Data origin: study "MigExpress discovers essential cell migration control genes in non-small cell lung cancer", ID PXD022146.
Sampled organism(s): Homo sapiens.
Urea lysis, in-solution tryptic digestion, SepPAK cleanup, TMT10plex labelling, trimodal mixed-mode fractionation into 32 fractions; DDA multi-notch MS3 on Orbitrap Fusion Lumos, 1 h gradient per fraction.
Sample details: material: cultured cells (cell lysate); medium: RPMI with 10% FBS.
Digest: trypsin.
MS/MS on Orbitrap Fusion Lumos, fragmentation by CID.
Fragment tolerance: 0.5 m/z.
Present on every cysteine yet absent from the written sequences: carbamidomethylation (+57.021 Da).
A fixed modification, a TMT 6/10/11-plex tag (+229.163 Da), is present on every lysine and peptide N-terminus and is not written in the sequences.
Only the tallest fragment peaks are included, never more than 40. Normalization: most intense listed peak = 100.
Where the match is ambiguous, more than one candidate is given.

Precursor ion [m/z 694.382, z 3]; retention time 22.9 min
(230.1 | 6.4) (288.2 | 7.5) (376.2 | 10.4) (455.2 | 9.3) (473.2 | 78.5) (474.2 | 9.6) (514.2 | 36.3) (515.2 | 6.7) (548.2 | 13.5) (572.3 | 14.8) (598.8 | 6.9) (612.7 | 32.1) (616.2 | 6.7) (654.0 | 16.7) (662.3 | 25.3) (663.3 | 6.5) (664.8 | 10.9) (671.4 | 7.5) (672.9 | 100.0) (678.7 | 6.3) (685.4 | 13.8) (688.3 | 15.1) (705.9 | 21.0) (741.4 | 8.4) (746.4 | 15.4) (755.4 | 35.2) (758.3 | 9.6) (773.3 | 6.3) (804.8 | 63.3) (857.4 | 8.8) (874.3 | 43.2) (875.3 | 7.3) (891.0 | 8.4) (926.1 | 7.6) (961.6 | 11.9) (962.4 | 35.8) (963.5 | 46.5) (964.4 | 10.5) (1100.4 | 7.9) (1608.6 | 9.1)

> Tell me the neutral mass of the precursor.
2080.124 Da, i.e. (m/z − 1.00728) × 3.

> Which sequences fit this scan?
ACYERGEEVSVVPK [probable, 90%]

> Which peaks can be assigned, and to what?
y1 = 376.2, y2-H2O or b5²⁺ = 455.2, y2 = 473.2, y2 isotope = 474.2, b7²⁺ = 548.2, y3 = 572.3, b8²⁺ = 612.7, b9²⁺ = 662.3, y10²⁺ = 664.8, y4 = 671.4, precursor-H2O³⁺ = 688.3, b10²⁺ = 705.9, y5-NH3 = 741.4, b11-H2O²⁺ = 746.4, b11²⁺ = 755.4, y5 = 758.3, b12²⁺ = 804.8, y6 = 857.4, y13²⁺ = 891.0, b12 = 1608.6

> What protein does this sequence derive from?
Zinc finger FYVE domain-containing protein 1 (ZFYVE1, Q9HBF4), residues 474 to 487.